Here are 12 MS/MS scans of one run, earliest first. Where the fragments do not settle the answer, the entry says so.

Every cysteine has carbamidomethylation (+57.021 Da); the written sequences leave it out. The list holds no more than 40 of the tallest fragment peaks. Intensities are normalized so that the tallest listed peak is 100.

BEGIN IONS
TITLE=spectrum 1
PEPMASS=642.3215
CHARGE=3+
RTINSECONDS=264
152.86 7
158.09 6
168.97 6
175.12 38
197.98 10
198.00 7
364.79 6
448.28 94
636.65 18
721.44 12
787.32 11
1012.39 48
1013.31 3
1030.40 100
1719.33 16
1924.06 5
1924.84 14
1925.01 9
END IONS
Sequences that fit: {"QDSDEPSRDPERPLKR": 0.60}
Observed mass: 1923.943 Da
Fragment annotation:
y1+ +R 175.12
y7++ 448.28
b9+ 1030.40
y1-NH3+ 158.09
b9-H2O+ 1012.39
prec-NH3+++ 636.65
PERPLK internal 721.44

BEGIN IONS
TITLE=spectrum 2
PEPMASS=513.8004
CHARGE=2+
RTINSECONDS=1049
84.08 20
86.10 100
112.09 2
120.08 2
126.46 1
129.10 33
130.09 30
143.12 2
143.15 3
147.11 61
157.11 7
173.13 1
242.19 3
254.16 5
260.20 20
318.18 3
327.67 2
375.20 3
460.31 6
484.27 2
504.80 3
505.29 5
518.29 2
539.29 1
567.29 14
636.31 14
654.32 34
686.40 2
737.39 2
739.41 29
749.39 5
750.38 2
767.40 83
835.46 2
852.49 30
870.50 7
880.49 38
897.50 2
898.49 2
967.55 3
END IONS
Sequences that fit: {"RSLCHLLK": 0.50}
Observed mass: 1025.586 Da
Fragment annotation:
y1+ +K 147.11
y2+ +L 260.20
y7+ 870.50
b5+ 654.32
b5++ 327.67
b6+ +L 767.40
b7+ +L 880.49
y1-H2O+ 129.10
y1-NH3+ 130.09
y2-H2O+ 242.19
y7-H2O+ 852.49
b5-H2O+ 636.31
b6-H2O+ 749.39
b6-NH3+ 750.38
b6-H2O++ 375.20
a6+ 739.41
prec-H2O++ 504.80
prec-NH3++ 505.29
immonium K-NH3 84.08
immonium L/I 86.10
immonium R-NH3 112.09

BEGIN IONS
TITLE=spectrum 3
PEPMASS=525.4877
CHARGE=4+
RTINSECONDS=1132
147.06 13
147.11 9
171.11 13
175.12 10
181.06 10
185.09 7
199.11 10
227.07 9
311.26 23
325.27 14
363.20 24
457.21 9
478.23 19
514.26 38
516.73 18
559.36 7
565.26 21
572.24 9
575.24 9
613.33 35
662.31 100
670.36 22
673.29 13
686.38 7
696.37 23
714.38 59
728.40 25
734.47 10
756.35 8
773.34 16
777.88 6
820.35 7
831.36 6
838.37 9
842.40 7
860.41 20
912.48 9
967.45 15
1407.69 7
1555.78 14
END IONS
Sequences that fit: unknown
Observed mass: 2097.922 Da

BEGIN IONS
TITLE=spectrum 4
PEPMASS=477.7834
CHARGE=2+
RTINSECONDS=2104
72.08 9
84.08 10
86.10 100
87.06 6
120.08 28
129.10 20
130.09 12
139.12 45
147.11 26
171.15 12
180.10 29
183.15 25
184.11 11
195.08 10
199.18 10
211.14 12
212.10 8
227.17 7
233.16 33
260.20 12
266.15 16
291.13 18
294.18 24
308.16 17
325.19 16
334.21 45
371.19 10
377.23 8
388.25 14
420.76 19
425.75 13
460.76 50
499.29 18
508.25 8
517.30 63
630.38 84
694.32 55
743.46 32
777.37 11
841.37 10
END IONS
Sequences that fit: {"NPIIEQLK": 0.99}
Theoretical neutral mass: 953.5546 Da
Precursor mass error: -2.4 ppm
Intensity explained: 56%
Bonds covered: 7 of 7
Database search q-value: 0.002
Observed mass: 953.552 Da
Order not shown by the fragments: none
Fragment annotation:
y1+ +K 147.11
y2+ +L 260.20
y3+ +Q 388.25
y4+ +E 517.30
y5+ +I 630.38
y6+ +I 743.46
y7++ +P 420.76
b2+ +NP 212.10
b3+ +I 325.19
y1-H2O+ 129.10
y1-NH3+ 130.09
y4-H2O+ 499.29
b2-NH3+ 195.08
b3-NH3+ 308.16
a1+ 87.06
a2+ 184.11
PI-CO internal 183.15
II-CO internal 199.18
PI internal 211.14
II internal 227.17
immonium K-NH3 84.08
immonium L/I 86.10

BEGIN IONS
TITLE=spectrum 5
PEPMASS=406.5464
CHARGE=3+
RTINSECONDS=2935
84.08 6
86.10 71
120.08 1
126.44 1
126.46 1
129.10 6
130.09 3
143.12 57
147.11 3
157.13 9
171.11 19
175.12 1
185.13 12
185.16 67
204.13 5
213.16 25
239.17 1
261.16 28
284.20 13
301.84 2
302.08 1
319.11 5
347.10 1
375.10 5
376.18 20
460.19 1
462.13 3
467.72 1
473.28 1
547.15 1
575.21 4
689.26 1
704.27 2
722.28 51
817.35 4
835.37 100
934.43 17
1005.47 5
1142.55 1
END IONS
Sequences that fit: unassigned
Observed mass: 1216.617 Da

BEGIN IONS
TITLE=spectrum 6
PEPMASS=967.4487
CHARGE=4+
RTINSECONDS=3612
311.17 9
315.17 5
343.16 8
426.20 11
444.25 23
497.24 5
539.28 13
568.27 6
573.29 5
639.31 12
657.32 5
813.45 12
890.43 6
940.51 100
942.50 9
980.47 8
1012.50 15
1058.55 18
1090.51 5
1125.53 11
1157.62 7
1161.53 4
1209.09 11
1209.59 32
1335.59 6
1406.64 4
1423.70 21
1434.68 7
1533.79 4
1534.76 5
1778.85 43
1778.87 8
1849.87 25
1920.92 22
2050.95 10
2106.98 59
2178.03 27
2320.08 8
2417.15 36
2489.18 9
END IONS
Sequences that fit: unassigned
Observed mass: 3865.766 Da

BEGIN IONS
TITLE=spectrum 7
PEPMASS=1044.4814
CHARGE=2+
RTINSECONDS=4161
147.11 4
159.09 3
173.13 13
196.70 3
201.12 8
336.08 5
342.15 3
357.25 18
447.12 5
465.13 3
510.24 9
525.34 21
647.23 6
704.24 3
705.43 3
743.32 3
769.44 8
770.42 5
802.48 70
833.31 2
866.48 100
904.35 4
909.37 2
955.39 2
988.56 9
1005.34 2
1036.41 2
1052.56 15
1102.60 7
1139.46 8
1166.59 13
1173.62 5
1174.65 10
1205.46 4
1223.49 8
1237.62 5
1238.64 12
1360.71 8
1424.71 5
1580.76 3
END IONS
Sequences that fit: unassigned
Observed mass: 2086.948 Da

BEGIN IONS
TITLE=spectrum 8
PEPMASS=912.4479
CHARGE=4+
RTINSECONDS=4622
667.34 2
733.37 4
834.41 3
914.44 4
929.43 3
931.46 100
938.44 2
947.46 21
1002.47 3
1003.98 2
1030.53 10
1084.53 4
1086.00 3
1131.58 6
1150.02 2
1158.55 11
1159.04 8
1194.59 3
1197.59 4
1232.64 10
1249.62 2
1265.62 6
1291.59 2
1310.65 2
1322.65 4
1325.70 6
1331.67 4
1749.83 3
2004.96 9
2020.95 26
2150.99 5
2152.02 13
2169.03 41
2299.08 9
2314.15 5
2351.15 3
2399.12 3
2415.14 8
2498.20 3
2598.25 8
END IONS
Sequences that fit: none found
Observed mass: 3645.762 Da
Part of the spectrum fits: HTRPGLLSM(+15.99)ANAGPNTNGSQFFVTTVPTSWLDGR (4+), giving y7+ 834.41, y8+ 931.46, y9+ 1030.53, y10+ 1131.58, b13+ 1322.65

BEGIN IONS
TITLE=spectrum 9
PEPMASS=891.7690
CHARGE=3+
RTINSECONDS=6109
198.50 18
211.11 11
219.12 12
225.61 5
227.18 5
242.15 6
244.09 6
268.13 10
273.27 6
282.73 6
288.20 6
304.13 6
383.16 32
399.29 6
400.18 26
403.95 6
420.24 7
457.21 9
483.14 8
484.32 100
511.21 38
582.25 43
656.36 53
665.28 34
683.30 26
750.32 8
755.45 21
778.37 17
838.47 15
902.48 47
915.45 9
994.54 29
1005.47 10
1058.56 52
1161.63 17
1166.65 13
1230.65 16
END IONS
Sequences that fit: unassigned
Observed mass: 2672.285 Da

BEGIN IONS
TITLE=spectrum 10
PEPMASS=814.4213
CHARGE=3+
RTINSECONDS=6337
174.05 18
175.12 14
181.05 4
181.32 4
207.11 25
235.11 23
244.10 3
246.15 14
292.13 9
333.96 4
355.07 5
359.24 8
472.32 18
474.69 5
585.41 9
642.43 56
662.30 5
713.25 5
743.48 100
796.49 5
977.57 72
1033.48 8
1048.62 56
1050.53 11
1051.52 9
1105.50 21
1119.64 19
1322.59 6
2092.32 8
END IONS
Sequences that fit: no confident match
Observed mass: 2440.242 Da

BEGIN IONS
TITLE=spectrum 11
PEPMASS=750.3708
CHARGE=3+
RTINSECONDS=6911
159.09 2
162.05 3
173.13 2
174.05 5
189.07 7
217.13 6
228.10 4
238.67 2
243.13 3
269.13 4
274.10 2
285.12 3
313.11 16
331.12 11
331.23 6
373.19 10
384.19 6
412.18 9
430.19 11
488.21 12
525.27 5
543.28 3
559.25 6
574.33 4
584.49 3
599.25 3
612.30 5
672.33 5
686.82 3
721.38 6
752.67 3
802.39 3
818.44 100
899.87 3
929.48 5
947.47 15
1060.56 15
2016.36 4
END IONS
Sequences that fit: unknown
Observed mass: 2248.091 Da

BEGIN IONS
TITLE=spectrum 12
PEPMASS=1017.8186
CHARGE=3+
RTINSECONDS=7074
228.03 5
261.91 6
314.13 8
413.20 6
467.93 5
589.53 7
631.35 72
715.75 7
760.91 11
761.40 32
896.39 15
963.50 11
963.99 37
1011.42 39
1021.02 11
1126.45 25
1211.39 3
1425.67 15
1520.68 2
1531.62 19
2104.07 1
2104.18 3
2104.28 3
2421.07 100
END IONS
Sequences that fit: no peptide assigned
Observed mass: 3050.434 Da

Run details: The sample was sourced from Sordaria macrospora. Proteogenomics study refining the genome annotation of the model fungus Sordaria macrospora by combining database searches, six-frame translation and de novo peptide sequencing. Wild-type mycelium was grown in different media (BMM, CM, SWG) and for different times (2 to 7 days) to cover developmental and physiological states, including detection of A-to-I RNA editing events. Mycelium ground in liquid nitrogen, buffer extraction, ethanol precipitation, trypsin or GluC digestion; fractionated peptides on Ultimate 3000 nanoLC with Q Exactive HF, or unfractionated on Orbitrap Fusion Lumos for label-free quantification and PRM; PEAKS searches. Recorded for this sample: strain: R19027 (wild type); genotype: wild type; genome: PRJNA391581; material: mycelium; time: 7 days; medium: BMM liquid medium; method: trypsin digestion, pH 8. The protease here was trypsin.